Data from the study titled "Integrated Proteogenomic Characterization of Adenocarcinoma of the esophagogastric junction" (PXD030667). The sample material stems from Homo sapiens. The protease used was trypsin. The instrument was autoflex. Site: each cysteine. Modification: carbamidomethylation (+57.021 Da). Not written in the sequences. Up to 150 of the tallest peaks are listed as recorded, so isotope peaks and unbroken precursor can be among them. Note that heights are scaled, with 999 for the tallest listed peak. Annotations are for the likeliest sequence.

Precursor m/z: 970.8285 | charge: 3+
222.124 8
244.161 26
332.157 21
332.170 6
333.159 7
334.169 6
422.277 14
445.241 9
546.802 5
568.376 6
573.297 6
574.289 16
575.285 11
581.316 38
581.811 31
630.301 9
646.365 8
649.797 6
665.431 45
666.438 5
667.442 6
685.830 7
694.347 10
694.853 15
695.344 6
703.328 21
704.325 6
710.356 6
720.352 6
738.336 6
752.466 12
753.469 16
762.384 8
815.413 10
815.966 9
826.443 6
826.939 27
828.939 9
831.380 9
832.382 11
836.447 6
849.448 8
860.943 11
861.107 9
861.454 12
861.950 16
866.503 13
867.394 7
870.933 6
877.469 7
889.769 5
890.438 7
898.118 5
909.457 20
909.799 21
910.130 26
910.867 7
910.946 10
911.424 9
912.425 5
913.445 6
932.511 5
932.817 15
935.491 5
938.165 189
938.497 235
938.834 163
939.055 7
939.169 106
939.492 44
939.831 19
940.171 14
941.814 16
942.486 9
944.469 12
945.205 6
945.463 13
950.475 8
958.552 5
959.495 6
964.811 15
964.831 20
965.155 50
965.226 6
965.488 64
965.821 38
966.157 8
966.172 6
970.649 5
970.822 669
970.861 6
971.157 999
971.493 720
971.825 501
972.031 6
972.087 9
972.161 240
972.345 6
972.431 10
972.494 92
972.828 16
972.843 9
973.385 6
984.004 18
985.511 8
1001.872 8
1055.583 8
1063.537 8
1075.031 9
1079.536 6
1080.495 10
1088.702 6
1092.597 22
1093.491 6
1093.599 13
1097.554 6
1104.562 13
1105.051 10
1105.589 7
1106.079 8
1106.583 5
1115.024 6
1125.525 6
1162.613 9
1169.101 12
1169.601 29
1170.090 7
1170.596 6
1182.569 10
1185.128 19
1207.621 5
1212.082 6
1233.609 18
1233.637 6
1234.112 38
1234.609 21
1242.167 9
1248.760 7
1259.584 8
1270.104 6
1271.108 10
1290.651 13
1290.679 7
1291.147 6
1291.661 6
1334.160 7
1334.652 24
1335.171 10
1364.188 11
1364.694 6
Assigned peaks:
244.161: y2 +PK
568.376: y5 +PVK
665.431: y6 +P
752.466: y7 +S
866.503: y8 +N
1092.597: y10 +PE
546.802: y10^2
1259.584: y11 +S[+79.9663]
630.301: y11^2
694.347: y12^2 +K
815.413: y14^2 +LE
984.004: y17^2 +HTV
1104.562: y19^2 +QL
1169.101: y20^2 +E
1233.609: y21^2 +E
941.814: y24^3 +PFI
332.157: b3 +SPF
445.241: b4 +I
574.289: b5 +E
703.328: b6 +E
831.380: b7 +Q
944.469: b8 +L
1182.569: b10 +HT
762.384: b13^2 +VLE
826.443: b14^2 +K
1270.104: b22^2
1334.160: b23^2 +K
581.316: y11-98^2
685.830: y12-17^2
815.966: y15-98^2
1055.583: y19-98^2
860.943: b15-98^2
909.457: b16-98^2
938.165: p-98^3
964.831: p-18^3
965.155: p-17^3
970.822: p^3
333.159: b3 13C
666.438: y6 13C
694.853: y12^2 13C
704.325: b6 13C
938.497: p-98^3 13C
938.834: p-98^3 13C2
939.169: p-98^3 13C3
965.488: p-17^3 13C
965.821: p-17^3 13C2
966.157: p-17^3 13C3
971.157: p^3 13C
971.493: p^3 13C2
971.825: p^3 13C3
1093.599: y10 13C
1169.601: y20^2 13C
1234.112: y21^2 13C
1234.609: y21^2 13C2
Leading candidate: SPFIEEQLHTVLEKS[+79.9663]PENSPPVKPK, 99%
Mods: phosphorylation on S15
Elemental formula: C128H205N32O43P
Monoisotopic mass: 2909.4576 Da
Error: +2.1 ppm
Share of listed intensity explained: 78%
Cleavages seen: 18 of 24
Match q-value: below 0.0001
Measured neutral mass: 2909.464 Da